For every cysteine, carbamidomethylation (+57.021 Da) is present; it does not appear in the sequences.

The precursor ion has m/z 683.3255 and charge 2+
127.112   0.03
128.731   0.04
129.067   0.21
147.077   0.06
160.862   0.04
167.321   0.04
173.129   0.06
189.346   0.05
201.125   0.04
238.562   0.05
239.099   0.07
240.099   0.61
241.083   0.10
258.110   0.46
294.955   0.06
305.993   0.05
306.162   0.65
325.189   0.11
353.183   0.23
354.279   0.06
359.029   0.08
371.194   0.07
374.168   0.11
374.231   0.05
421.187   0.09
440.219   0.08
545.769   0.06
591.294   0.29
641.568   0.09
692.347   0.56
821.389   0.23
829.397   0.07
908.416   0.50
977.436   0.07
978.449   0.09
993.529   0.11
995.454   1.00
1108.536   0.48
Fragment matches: internal-LS-CO = 173.129, internal-LS = 201.125, b(2)-H2O = 240.099, b(2)-NH3 = 241.083, b(2) = 258.110, y(2) = 306.162, b(3)-H2O = 353.183, b(3) = 371.194, y(3) = 421.187, b(4)-H2O = 440.219, y(10)-H2O²⁺ = 545.769, y(5) = 591.294, y(6) = 692.347, y(7) = 821.389, y(8) = 908.416, y(9)-H2O = 977.436, y(9) = 995.454, y(10) = 1108.536
Assignment: EQLSSETGLDMR - secure
Modifications: none | Formula: C54H92N16O23S | Calculated monoisotopic mass: 1364.6242 Da | Explained intensity: 79% | Precursor neutral mass: 1364.636 Da | Order taken from the database: E1-Q2, G8-L9, M11-R12

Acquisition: The sample was prepared from Homo sapiens. Proteolysis was carried out with trypsin. The technique used to fragment the peptides was HCD.